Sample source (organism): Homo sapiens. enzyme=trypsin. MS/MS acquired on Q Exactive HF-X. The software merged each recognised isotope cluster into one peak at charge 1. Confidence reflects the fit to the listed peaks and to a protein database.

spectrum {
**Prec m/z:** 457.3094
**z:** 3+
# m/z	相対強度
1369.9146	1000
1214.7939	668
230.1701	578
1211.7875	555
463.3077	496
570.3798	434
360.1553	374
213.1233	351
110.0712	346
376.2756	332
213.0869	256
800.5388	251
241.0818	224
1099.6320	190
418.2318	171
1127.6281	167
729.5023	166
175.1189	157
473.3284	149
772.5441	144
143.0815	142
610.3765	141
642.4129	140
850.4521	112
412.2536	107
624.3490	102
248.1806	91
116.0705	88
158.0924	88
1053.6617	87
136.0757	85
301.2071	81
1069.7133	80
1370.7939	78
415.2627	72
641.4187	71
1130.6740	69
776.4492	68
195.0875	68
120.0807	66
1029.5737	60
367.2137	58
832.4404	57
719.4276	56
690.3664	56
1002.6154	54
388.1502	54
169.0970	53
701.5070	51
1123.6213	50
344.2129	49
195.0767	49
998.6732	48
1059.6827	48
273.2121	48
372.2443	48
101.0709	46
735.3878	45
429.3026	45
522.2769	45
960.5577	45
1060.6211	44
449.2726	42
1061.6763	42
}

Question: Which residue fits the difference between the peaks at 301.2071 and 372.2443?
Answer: The gap is 71.0372, which matches alanine (A), residue mass 71.0371.

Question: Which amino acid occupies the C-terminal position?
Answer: Lysine, i.e. K.

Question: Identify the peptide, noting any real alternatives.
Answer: [+229.1629]-AAK[+229.1629]APPK[+229.1629]
Posterior probability: 99%

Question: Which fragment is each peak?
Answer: whole tag = 230.1701 | a1+ = 273.2121 | b1+ = 301.2071 | b2+ = 372.2443 | y1+ = 376.2756 | y2+ = 473.3284 | y3+ = 570.3798 | y4+ = 641.4187 | a3+ = 701.5070 | b3+ = 729.5023 | a4+ = 772.5441 | b4+ = 800.5388 | y5+ = 998.6732 | y6+ = 1069.7133 | p+ = 1369.9146